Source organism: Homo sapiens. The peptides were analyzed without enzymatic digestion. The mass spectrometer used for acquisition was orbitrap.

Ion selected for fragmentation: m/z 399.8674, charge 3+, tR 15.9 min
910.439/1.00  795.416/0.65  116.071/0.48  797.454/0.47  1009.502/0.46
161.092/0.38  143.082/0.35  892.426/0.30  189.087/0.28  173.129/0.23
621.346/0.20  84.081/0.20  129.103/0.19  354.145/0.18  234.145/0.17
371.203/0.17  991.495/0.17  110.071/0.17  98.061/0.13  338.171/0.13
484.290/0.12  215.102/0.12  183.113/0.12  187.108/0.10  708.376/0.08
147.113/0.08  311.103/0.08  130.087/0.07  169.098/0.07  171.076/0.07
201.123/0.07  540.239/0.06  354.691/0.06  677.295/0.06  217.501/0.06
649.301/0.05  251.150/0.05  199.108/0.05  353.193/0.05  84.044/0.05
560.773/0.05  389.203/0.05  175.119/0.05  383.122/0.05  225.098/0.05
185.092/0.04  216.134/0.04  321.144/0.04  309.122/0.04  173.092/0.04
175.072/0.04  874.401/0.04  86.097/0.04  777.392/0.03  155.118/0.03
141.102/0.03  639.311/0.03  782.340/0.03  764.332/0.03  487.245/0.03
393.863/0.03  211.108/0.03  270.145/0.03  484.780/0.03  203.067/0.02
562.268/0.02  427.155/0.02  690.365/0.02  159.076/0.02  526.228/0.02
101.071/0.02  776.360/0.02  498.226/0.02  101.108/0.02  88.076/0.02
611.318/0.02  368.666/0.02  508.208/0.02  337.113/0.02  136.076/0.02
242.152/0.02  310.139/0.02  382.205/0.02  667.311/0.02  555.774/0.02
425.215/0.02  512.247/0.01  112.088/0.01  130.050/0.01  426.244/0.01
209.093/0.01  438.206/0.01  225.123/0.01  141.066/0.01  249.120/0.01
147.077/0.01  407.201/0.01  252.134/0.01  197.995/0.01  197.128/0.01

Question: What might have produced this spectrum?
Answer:
1. STVDSSHLHSK (secure)

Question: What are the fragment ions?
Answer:
- y_1, 147.113
- y_2, 234.145
- y_3, 371.203
- y_4, 484.290
- y_5, 621.346
- y_6, 708.376
- y_6^2+, 354.691
- y_7, 795.416
- y_8, 910.439
- y_9, 1009.502
- y_10^2+, 555.774
- b_2, 189.087
- y_1-H2O, 129.103
- y_1-NH3, 130.087
- y_2-H2O, 216.134
- y_3-H2O, 353.193
- y_6-H2O, 690.365
- y_7-H2O, 777.392
- y_7-H2O^2+, 389.203
- y_8-H2O, 892.426
- y_9-H2O, 991.495
- b_2-H2O, 171.076
- b_3-H2O, 270.145
- a_2, 161.092
- precursor-H2O^3+, 393.863
- internal SS-CO, 147.077
- internal TV-CO, 173.129
- internal SS, 175.072
- internal TV-H2O, 183.113
- internal VD-CO, 187.108
- internal TV, 201.123
- internal DS, 203.067
- internal VD, 215.102
- internal SH, 225.098
- internal HL, 251.150
- internal SSHL, 425.215
- internal DSSH, 427.155
- imm K-NH3, 84.081
- imm L/I, 86.097
- imm K, 101.108
- imm H, 110.071

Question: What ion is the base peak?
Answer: Ion y_8 is the peak at m/z 910.439: the last 8 residues (DSSHLHSK), charge 1+.

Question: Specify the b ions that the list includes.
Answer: b2.

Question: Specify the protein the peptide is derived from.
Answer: LysM and putative peptidoglycan-binding domain-containing protein 3 (LYSMD3, Q7Z3D4), residues 252 to 262.